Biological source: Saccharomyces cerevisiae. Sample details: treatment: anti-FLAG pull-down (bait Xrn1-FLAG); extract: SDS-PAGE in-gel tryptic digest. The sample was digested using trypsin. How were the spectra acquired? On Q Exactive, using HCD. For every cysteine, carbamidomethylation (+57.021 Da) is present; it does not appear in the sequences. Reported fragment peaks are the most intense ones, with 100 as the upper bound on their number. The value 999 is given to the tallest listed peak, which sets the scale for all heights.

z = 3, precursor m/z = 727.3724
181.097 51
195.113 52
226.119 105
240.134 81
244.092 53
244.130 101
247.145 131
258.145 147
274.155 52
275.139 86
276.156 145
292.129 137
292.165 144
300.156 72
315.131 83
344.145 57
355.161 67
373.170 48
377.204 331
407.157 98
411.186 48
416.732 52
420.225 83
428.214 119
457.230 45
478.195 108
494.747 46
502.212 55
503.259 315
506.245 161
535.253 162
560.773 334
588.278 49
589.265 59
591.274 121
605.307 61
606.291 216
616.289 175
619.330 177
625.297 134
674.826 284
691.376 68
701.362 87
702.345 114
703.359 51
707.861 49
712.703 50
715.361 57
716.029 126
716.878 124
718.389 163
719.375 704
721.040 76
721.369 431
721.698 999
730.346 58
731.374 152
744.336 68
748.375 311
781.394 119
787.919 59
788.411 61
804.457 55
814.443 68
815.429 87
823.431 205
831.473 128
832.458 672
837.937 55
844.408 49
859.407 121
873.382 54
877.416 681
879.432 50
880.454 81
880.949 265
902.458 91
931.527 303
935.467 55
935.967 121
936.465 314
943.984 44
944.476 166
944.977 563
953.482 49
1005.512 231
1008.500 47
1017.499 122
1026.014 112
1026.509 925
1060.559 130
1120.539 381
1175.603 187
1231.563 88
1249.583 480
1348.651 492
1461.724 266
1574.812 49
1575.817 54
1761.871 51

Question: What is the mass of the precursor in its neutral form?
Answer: First m/z − 1.00728, then × 3: 2179.095 Da.

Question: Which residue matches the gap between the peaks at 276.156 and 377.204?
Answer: The gap comes to 101.048. The residue that fits is threonine (T), residue mass 101.048.

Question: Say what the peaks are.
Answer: 244.092 (internal QN[+0.9840]) | 244.130 (internal DK) | 258.145 (y2-H2O) | 274.155 (b2-H2O) | 275.139 (b2-NH3) | 276.156 (y2) | 292.129 (internal YQ) | 292.165 (b2) | 300.156 (internal N[+0.9840]AI) | 315.131 (internal QN[+0.9840]A) | 344.145 (internal VED) | 355.161 (internal EDK-H2O) | 373.170 (internal EDK) | 377.204 (y3) | 407.157 (internal YQN[+0.9840]) | 416.732 (b7 2+) | 420.225 (b3) | 428.214 (internal QN[+0.9840]AI) | 457.230 (internal IVED) | 478.195 (internal YQN[+0.9840]A) | 494.747 (y8-NH3 2+) | 502.212 (internal EDKE) | 503.259 (y8 2+) | 506.245 (y4) | 535.253 (b4) | 560.773 (y9 2+) | 588.278 (b5-H2O) | 589.265 (b5-NH3) | 606.291 (b5) | 616.289 (y10-H2O 2+) | 619.330 (y5) | 625.297 (y10 2+) | 674.826 (y11 2+) | 691.376 (a6) | 701.362 (b6-H2O) | 702.345 (b6-NH3) | 707.861 (b12-H2O 2+) | 716.878 (b12 2+) | 719.375 (b6) | 721.369 (prec-H2O 3+) | 721.698 (prec-NH3 3+) | 731.374 (y12 2+) | 748.375 (y6) | 781.394 (b13 2+) | 787.919 (y13 2+) | 814.443 (b7-H2O) | 815.429 (b7-NH3) | 823.431 (y14 2+) | 832.458 (b7) | 837.937 (b14 2+) | 859.407 (y7-H2O) | 877.416 (y7) | 880.949 (y15 2+) | 902.458 (b15 2+) | 931.527 (b8) | 935.967 (y16-H2O 2+) | 936.465 (y16-NH3 2+) | 943.984 (b16-H2O 2+) | 944.476 (b16-NH3 2+) | 944.977 (y16 2+) | 1005.512 (y8) | 1008.500 (b17-H2O 2+) | 1017.499 (b17 2+) | 1026.509 (y17 2+) | 1060.559 (b9) | 1120.539 (y9) | 1175.603 (b10) | 1231.563 (y10-H2O) | 1249.583 (y10) | 1348.651 (y11) | 1461.724 (y12) | 1574.812 (y13) | 1575.817 (y13 isotope)

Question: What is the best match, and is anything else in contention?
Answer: KYQN[+0.9840]AIIVEDKEELETEK
Match probability: 0.95

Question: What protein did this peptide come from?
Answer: 5'-3' exoribonuclease 1 (XRN1, P22147), residues 484 to 501.